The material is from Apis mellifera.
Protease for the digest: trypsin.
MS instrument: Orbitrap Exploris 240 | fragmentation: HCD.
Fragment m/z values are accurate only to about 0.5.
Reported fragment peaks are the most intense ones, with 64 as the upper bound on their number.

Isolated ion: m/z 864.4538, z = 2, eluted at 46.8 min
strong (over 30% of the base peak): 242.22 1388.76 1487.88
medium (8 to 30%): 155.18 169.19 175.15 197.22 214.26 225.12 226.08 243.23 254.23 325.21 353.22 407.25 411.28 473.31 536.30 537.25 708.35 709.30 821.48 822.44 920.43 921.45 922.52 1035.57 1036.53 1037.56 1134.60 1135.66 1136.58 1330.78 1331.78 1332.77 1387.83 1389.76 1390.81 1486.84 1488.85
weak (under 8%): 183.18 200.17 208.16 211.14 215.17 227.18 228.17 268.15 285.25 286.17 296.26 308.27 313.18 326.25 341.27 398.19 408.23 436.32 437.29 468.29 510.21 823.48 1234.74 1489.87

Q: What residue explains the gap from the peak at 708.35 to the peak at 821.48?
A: The peaks are 113.13 apart, matching leucine or isoleucine (L/I) with residue mass 113.08.

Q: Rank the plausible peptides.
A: IQVGPVVDVLGDEMTR, very high, 99%

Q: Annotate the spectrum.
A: 175.15 is y1, 214.26 is a2, 225.12 is b2-NH3, 242.22 is b2, 313.18 is a3, 341.27 is b3, 398.19 is b4, 407.25 is y3, 536.30 is y4, 708.35 is y6, 821.48 is y7, 920.43 is y8, 1035.57 is y9, 1134.60 is y10, 1330.78 is y12, 1387.83 is y13, 1486.84 is y14